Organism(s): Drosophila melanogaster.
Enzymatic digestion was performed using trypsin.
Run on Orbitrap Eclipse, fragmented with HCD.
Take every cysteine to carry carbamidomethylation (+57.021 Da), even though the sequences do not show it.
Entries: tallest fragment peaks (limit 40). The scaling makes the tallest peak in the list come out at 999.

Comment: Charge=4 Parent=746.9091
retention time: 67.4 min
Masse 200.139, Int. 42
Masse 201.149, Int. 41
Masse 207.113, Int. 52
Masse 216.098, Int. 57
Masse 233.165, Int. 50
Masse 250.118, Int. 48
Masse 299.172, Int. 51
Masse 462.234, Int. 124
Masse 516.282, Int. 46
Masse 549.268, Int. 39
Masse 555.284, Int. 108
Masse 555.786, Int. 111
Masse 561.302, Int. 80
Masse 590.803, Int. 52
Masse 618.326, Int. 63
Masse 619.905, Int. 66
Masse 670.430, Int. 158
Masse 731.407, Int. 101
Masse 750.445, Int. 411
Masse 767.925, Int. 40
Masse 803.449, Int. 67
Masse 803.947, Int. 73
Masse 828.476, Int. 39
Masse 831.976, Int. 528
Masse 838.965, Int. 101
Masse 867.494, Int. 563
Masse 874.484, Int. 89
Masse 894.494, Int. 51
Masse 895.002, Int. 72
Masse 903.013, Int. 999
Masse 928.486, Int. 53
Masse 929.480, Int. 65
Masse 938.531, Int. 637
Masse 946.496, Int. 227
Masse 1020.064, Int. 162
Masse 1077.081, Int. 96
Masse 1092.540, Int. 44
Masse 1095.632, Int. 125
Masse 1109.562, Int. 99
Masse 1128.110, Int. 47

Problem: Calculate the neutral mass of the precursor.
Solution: The value is 2983.607 Da, the product of (m/z − 1.00728) and 4.

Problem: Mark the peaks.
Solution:
m/z 619.905: y11^2
m/z 670.430: y12^2
m/z 750.445: y13^2
m/z 831.976: y14^2
m/z 867.494: y15^2
m/z 903.013: y16^2
m/z 938.531: y17^2
m/z 1020.064: y18^2
m/z 1077.081: y19^2
m/z 462.234: b4
m/z 561.302: b5
m/z 618.326: b6
m/z 731.407: b7
m/z 946.496: b9
m/z 1109.562: b10
m/z 894.494: y16-NH3^2
m/z 928.486: b9-H2O
m/z 929.480: b9-NH3
m/z 1092.540: b10-NH3
m/z 216.098: int TN
m/z 299.172: int GIQ
m/z 895.002: y16-NH3^2 isotope

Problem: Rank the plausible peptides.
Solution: YGIQVGLTNYAAAYCTGLLVARRVLNK [0.99]

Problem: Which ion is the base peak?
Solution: That's y16^2 at m/z 903.013, in other words the last 16 residues (AAYCTGLLVARRVLNK), charge 2+.

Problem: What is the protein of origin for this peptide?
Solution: Large ribosomal subunit protein uL18 (RpL5, Q9W5R8), residues 86 to 112; the same sequence is also encoded elsewhere (other genes: 1).

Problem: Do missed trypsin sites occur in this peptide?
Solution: 2 found, after R22 and R23.

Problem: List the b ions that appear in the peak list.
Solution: b4, b5, b6, b7, b9 and b10.